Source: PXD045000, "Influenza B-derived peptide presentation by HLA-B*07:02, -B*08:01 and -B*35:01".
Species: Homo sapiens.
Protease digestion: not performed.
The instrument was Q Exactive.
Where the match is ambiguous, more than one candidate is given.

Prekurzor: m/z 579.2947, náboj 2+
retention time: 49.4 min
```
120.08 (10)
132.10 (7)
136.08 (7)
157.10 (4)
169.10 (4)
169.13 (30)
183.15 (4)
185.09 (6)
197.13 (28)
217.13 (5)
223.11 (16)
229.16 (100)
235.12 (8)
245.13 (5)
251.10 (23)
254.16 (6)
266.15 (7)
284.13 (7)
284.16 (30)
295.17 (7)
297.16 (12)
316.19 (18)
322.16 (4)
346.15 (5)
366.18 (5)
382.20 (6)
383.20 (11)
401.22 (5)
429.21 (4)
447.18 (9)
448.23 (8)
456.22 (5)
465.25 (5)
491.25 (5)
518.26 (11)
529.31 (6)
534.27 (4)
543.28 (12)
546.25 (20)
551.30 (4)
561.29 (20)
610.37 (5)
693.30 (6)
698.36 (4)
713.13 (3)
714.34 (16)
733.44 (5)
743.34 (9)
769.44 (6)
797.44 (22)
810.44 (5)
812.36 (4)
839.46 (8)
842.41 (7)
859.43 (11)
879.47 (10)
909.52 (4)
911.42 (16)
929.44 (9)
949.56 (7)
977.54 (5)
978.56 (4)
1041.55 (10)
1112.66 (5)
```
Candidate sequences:
1. VPADYPAQSPL - confident, 99%
Mods: none; Elemental formula: C53H80N12O17; Matched intensity: 45%; Bonds covered: 7 of 10; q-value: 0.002; Species: Homo sapiens; Observed mass: 1156.575 Da
Peak labels:
```
120.08 (10) "none"
132.10 (7) "y1"
136.08 (7) "Y immonium"
157.10 (4) "none"
169.10 (4) "none"
169.13 (30) "a2"
183.15 (4) "none"
185.09 (6) "none"
197.13 (28) "b2"
217.13 (5) "none"
223.11 (16) "none"
229.16 (100) "y2"
235.12 (8) "none"
245.13 (5) "none"
251.10 (23) "none"
254.16 (6) "none"
266.15 (7) "none"
284.13 (7) "internal PAD"
284.16 (30) "none"
295.17 (7) "none"
297.16 (12) "internal PAQ"
316.19 (18) "y3"
322.16 (4) "none"
346.15 (5) "none"
366.18 (5) "none"
382.20 (6) "none"
383.20 (11) "b4"
401.22 (5) "none"
429.21 (4) "none"
447.18 (9) "none"
448.23 (8) "none"
456.22 (5) "none"
465.25 (5) "none"
491.25 (5) "none"
518.26 (11) "a5"
529.31 (6) "none"
534.27 (4) "none"
543.28 (12) "none"
546.25 (20) "b5"
551.30 (4) "none"
561.29 (20) "none"
610.37 (5) "none"
693.30 (6) "none"
698.36 (4) "none"
713.13 (3) "none"
714.34 (16) "b7"
733.44 (5) "none"
743.34 (9) "none"
769.44 (6) "none"
797.44 (22) "none"
810.44 (5) "none"
812.36 (4) "none"
839.46 (8) "none"
842.41 (7) "b8"
859.43 (11) "none"
879.47 (10) "none"
909.52 (4) "none"
911.42 (16) "b9-H2O"
929.44 (9) "b9"
949.56 (7) "none"
977.54 (5) "none"
978.56 (4) "none"
1041.55 (10) "none"
1112.66 (5) "none"
```